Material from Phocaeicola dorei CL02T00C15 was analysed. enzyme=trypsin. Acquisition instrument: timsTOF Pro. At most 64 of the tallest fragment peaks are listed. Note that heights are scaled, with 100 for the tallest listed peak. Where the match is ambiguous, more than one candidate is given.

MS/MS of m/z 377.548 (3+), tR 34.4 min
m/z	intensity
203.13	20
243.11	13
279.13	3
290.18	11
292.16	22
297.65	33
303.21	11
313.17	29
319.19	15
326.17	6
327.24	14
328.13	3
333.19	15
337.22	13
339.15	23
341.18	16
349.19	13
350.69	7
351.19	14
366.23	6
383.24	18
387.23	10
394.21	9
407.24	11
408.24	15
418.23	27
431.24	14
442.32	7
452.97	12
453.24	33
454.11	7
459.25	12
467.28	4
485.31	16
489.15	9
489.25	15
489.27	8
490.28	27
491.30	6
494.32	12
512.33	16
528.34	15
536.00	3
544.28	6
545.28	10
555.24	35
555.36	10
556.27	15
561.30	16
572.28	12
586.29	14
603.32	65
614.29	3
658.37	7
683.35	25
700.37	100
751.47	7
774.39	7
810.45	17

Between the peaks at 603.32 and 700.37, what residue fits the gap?
The difference is 97.05, which corresponds to proline (P), residue mass 97.05.

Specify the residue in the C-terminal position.
Lysine, symbol K.

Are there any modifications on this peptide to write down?
No, none.

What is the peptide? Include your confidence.
FGLIPNADRK
Posterior probability: 99%

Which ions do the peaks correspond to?
290.18 a3
303.21 y2
350.69 y6++
407.24 y7++
418.23 y3
489.27 y4
586.29 y5-NH3
603.32 y5
683.35 y6-NH3
700.37 y6

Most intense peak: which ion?
At m/z 700.37 the ion is y6, which denotes the last 6 residues (PNADRK), charge 1+.

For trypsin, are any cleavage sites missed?
After R9; 1 in total.

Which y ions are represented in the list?
y2, y3, y4, y5, y6 and y7.

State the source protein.
FimB/Mfa2 family fimbrial subunit (CE91St7_02460, A0AA37NHA8), residues 227 to 236; the same sequence is also encoded elsewhere (other genes: 3).